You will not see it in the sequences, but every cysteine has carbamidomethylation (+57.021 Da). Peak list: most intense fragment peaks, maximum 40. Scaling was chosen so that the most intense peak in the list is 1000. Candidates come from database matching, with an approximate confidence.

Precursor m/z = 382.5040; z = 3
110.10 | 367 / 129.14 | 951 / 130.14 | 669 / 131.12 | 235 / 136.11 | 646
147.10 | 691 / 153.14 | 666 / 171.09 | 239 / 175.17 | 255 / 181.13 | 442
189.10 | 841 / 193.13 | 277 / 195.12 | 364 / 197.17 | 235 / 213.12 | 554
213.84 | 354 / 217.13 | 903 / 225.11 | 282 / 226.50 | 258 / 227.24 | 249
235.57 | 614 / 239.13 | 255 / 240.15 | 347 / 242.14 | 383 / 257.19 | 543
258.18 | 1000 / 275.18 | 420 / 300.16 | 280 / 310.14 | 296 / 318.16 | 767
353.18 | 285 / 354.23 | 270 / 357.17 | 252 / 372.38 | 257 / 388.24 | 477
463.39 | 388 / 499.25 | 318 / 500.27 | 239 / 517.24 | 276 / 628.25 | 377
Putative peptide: (-17.03)-QMCPEEQLK (99%)
Elemental formula: C47H76N12O17S2
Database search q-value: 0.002
Fragment ions: y1-18 at 129.14, y1 at 147.10, b2-18 at 225.11, y6^2+ at 372.38, y3 at 388.24, y4 at 517.24

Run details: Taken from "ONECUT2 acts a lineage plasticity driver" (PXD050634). Taxonomy: Homo sapiens. The sample: treatment: Myc-Trap pull-down (bait ONECUT2-myc); extract: Myc-Trap immunoprecipitate, in-gel tryptic digest. The sample was digested using trypsin. Data were collected on Orbitrap Fusion Lumos. Low-resolution MS/MS; allow 0.5 m/z on fragment masses.